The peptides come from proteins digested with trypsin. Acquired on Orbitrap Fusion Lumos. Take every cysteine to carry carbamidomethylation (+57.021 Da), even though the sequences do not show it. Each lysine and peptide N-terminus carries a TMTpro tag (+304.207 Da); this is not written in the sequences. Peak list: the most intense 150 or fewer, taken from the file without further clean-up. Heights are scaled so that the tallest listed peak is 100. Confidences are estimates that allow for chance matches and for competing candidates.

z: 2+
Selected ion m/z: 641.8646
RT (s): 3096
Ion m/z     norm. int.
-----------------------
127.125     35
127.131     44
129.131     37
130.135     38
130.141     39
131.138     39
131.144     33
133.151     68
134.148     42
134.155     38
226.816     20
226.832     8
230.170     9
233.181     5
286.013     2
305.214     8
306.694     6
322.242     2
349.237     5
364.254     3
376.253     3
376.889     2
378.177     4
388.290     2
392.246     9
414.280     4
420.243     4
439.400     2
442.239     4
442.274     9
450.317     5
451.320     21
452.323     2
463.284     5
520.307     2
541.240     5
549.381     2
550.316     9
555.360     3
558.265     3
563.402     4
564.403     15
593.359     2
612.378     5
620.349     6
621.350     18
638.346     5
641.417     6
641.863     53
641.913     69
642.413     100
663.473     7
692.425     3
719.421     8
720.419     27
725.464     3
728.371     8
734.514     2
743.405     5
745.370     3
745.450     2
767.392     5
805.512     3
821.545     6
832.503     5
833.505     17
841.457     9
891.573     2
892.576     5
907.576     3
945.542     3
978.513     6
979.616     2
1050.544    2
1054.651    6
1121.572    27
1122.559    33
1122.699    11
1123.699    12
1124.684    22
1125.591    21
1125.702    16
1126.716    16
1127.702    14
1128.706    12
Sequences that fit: {"HLGIYGYR": "strong, 90%"}
Precursor error: -0.6 ppm
Matched intensity: 45%
Cleavages seen: 5 of 7
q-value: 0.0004
Order not fixed by the main ion series: Y5-G6, Y7-R8
Annotation:
y4 558.265
y6 728.371
y7 841.457
b1 442.274
b2 555.360
b3 612.378
b4 725.464
b6 945.542
y3-NH3 378.177
y4-NH3 541.240
a1 414.280
precursor++ 641.863
tag ion 305.214
reporter ion 127.125
reporter ion 127.131
reporter ion 129.131
reporter ion 130.135
reporter ion 130.141
reporter ion 131.138
reporter ion 131.144
reporter ion 133.151
reporter ion 134.148
reporter ion 134.155